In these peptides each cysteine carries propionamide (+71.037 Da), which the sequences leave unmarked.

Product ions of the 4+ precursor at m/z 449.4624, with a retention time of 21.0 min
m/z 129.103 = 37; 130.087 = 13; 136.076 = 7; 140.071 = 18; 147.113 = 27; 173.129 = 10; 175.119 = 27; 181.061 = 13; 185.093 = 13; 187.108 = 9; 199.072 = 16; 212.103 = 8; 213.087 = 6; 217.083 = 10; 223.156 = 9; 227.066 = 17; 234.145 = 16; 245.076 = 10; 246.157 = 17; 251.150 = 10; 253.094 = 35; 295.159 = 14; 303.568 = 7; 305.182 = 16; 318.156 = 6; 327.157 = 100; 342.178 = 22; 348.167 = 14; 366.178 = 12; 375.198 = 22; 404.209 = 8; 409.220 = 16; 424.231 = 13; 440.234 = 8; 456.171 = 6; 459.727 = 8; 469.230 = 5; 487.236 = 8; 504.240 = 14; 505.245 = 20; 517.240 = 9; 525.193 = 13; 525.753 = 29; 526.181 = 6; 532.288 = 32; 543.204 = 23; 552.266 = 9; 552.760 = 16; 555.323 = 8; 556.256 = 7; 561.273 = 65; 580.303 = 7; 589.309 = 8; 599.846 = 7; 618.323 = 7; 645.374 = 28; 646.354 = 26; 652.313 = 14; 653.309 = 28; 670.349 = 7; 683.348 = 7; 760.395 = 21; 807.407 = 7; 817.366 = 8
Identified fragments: y1-H2O+ at 129.10, y1-NH3+ at 130.09, y1+ at 147.11, b2-H2O+ at 212.10, b2-NH3+ at 213.09, y2+ at 234.15, y3+ at 305.18, int DHL at 366.18, y7++ at 404.21, int HLAS at 409.22, b4-H2O+ at 456.17, y8-H2O++ at 459.73, y9-NH3++ at 517.24, y9++ at 525.75, b5-H2O+ at 543.20, y10-H2O++ at 552.27, y10-NH3++ at 552.76, y5+ at 555.32, y15+++ at 556.26, y10++ at 561.27, y12-H2O++ at 652.31, y6+ at 670.35, y7+ at 807.41
Candidate peptides:
  QTEDSLANEHDHLASK, very high
PTMs: none; Formula: C73H115N23O30; Calculated monoisotopic mass: 1793.8180 Da; Mass error: +1.4 ppm; Matched intensity: 35%; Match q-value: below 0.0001; Taxon: Bos taurus; Order taken from the database: T2-L6, N8-E9, H12-L13

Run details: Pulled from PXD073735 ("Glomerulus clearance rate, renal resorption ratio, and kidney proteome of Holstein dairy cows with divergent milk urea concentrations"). The sample comes from Bos taurus. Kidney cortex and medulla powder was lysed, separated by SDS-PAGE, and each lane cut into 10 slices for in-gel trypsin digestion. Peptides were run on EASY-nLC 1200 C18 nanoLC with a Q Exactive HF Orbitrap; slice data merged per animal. Recorded for this sample: strain: German Holstein; material: kidney cortex and medulla; medium: total mixed ration, 15% crude protein. Cleavage enzyme: trypsin. The instrument used was Q Exactive HF.